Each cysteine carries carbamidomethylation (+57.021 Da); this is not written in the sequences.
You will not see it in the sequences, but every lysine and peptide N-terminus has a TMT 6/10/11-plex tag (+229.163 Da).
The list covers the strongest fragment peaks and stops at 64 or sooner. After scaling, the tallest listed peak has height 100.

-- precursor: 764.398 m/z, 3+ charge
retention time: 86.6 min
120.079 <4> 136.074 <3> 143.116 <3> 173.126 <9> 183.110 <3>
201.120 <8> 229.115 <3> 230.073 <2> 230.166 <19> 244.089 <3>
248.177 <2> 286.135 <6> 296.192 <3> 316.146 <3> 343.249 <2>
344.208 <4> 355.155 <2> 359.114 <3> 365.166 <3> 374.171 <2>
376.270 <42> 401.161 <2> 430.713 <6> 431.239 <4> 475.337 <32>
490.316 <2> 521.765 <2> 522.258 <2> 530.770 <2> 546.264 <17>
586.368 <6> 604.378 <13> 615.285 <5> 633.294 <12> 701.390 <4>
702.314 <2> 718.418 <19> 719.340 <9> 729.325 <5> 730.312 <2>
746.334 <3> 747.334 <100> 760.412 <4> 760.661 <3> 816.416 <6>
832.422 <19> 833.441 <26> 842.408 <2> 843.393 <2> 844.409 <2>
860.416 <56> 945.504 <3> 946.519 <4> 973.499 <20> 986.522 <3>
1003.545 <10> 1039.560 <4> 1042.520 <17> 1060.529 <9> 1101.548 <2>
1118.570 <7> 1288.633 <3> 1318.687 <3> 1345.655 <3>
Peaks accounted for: y1 376.27, y2 475.34, y3 604.38, y4 718.42, y5 833.44, y6 946.52, y7 1003.55, y8 1118.57, y10 1318.69, b1 344.21, b2 431.24, b3 546.26, b4 633.29, b5 747.33, b6 860.42, b7 973.50, b8 1060.53, b10 1288.63, b11 1345.66, y3-H2O 586.37, y4-NH3 701.39, y5-NH3 816.42, y7-NH3 986.52, y8-NH3 1101.55, b4-H2O 615.29, b5-H2O 729.33, b5-NH3 730.31, b6-H2O 842.41, b6-NH3 843.39, b8-H2O 1042.52, a5 719.34, a6 832.42, a7 945.50, int. LS-CO 173.13, int. LS-H2O 183.11, int. LS 201.12, int. LD 229.12, int. DN 230.07, int. NE 244.09, int. LDG 286.14, int. SLD 316.15, int. DNE 359.11, int. DGLD 401.16, cleaved tag 230.17
Suggested sequence: NSDSNLLSLDGLDNEVK [firm, 99%]
Modifications: only the fixed ones; Bonds covered: 16 of 16; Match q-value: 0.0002; Protein match: Trafficking protein particle complex 8 (Trappc8, A0A286YCX6); Location: 272-288; Taxon: Mus musculus; Measured neutral mass: 2290.172 Da; Residues whose order the peaks leave open: none

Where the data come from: Sample origin: Mus musculus. Conditions of this sample: run type: fraction series; material: striatum; mixed conditions: vehicle + L-dopa and sitagliptin + L-dopa; fraction: fraction 11. Digestion enzyme: trypsin. Peptides were fragmented with HCD and the spectra were recorded on Orbitrap Exploris 240.